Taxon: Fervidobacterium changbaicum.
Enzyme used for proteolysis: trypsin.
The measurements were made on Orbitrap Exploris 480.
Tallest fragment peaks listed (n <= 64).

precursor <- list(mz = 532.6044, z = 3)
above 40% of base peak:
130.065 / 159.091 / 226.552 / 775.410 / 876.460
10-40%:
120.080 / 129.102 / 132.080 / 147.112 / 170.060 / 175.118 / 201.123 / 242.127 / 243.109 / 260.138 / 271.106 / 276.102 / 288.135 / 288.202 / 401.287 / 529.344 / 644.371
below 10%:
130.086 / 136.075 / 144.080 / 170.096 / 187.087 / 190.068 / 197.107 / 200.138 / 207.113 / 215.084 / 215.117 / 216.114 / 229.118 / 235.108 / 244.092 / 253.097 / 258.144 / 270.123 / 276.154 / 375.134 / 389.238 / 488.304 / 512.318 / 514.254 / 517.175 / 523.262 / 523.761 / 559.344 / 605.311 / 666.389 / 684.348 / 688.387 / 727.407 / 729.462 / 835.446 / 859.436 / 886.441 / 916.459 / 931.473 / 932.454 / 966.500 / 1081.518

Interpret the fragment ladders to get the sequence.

With m/z 532.6044 and charge 3+, the precursor has a neutral mass of 1594.791 Da.

y series read C-terminus first; origin at water plus a proton (19.018):
y1 147.112: +128.094 = K
y2 276.154: +129.042 = E
y3 389.238: +113.084 = L/I
y4 488.304: +99.066 = V
y5 559.344: +71.040 = A
y6 688.387: +129.043 = E
y7 835.446: +147.059 = F
y8 966.500: +131.054 = M
y9 1081.518: +115.018 = D
Whole peptide (MH+) minus the last y ion: 514.28 = a stretch of undetermined residues

From these steps alone: <514.28>DMFEAVLEK. Any L could be I.

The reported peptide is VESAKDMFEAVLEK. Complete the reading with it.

- VESAK: calculated 514.275, observed 514.28
Peptide mass: 1594.791 Da (calculated).

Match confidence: 99%
Assigned peaks:
immonium F	120.080
y1-H2O	129.102
y1-NH3	130.086
y1	147.112
a2	201.123
b2	229.118
b5 2+	258.144
y2	276.154
y3	389.238
y4	488.304
y5	559.344
y10 2+	605.311
y12 2+	684.348
y6	688.387
y7	835.446
y8	966.500
y9	1081.518